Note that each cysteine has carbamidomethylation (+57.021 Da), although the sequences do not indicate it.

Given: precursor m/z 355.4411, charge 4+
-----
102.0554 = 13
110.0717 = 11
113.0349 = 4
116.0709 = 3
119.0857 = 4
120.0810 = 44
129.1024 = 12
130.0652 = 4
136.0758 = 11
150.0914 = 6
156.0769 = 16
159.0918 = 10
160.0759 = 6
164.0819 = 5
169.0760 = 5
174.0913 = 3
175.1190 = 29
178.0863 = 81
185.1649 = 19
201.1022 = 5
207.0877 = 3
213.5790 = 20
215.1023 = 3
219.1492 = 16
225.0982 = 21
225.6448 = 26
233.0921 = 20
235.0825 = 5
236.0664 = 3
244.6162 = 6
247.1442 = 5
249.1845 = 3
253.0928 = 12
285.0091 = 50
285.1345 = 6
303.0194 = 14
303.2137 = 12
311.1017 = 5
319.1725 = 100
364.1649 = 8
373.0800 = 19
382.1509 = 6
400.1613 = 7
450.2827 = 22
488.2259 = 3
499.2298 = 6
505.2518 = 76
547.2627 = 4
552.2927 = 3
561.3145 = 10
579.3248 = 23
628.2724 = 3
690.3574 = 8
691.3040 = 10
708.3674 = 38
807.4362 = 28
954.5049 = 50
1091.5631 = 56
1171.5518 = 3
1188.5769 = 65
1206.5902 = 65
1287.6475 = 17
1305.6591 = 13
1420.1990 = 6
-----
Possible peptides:
1) LVN[+0.9840]HFVEEFKR (strong)
Calculated mass: 1417.7354 Da
Mass error: -0.1 ppm
Share of listed intensity explained: 53%
Cleavages seen: 10 of 10
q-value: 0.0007
Source protein: Heat shock 70 kDa protein 1A (HSPA1A, P0DMV8)
Position in protein: 237-247
Observed mass: 1417.735 Da
Stretches of unproven order: none
Interpreted peaks:
- y9, 1206.5902
- y9-18, 1188.5769
- y8, 1091.5631
- y7, 954.5049
- immonium F, 120.0810
- y5, 708.3674
- y1, 175.1190
- y6, 807.4362
- y3^2, 225.6448
- y4, 579.3248
- y3, 450.2827
- int N[+0.9840]H-28, 225.0982
- a2, 185.1649
- y10-18, 1287.6475
- int FV-28, 219.1492
- immonium E, 102.0554
- y10, 1305.6591
- int N[+0.9840]H, 253.0928
- y2, 303.2137
- immonium H, 110.0717
- y4-18, 561.3145
- y5-18, 690.3574
- int N[+0.9840]HF, 400.1613
- int VN[+0.9840]HF, 499.2298
- int HF, 285.1345
- int FV, 247.1442
- int VN[+0.9840], 215.1023

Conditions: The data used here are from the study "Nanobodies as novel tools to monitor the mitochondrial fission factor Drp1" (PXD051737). Sample origin: Homo sapiens. The sample: strain: HEK293; material: cell lysate pull-down (bound fraction); extract: nanotrap immunoprecipitation. Cleaved with trypsin. The data come from Q Exactive HF. Peaks come from MaxQuant's processed lists, in which most multiply charged fragments are given as 1+.